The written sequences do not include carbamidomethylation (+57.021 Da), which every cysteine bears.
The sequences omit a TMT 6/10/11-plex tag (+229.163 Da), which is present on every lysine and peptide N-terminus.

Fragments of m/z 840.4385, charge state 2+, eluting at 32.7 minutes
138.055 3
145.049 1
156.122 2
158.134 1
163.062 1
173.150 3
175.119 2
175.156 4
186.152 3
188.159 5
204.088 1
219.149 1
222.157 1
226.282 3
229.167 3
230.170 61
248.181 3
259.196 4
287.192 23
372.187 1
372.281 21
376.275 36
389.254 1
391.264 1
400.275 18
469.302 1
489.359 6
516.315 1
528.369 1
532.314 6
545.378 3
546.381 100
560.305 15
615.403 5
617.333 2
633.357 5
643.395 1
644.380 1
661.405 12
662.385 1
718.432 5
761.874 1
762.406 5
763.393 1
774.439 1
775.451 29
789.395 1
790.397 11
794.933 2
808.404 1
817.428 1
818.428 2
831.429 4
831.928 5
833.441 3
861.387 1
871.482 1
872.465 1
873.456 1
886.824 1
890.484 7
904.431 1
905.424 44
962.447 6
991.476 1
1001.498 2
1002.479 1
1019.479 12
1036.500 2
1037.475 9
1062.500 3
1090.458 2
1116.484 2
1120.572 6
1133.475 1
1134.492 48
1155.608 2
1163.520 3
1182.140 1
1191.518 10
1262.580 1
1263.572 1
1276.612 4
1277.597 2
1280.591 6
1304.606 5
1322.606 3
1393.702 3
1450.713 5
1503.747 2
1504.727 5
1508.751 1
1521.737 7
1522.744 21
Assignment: GICTEDGGN(+0.98)GIK
Match confidence: very high
Modifications: deamidation on N9; Formula: C64[13C]8H120N16[15N]2O25S; Monoisotopic mass: 1678.8602 Da; Precursor error: +1.3 ppm; Share of listed intensity explained: 79%; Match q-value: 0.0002; Measured neutral mass: 1678.862 Da; Order not fixed by the main ion series: T4-E5
Peak identities: 230.170 -> intact tag, 259.196 -> a1, 287.192 -> b1, 372.281 -> a2, 376.275 -> y1, 400.275 -> b2, 489.359 -> y2, 528.369 -> y3-H2O, 532.314 -> a3, 546.381 -> y3, 560.305 -> b3, 643.395 -> y4-H2O, 644.380 -> y4-NH3, 661.405 -> y4, 718.432 -> y5, 762.406 -> a5, 775.451 -> y6, 790.397 -> b5, 831.429 -> p-H2O²⁺, 831.928 -> p-NH3²⁺, 872.465 -> y7-H2O, 873.456 -> y7-NH3, 890.484 -> y7, 905.424 -> b6, 962.447 -> b7, 991.476 -> a8, 1001.498 -> y8-H2O, 1019.479 -> b8, 1116.484 -> b9-H2O, 1120.572 -> y9, 1134.492 -> b9, 1163.520 -> a10, 1191.518 -> b10, 1262.580 -> y10-H2O, 1263.572 -> y10-NH3, 1276.612 -> a11, 1280.591 -> y10, 1304.606 -> b11, 1393.702 -> y11

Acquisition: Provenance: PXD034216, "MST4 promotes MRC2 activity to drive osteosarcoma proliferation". Species of origin: Homo sapiens. Conditions of this sample: strain: SaOS-2; material: osteosarcoma cells; tmt mix: MST4 overexpression and empty vector control, three replicates each. Enzyme: trypsin. Mass spectrometer: Orbitrap Fusion. Fragmentation method: HCD.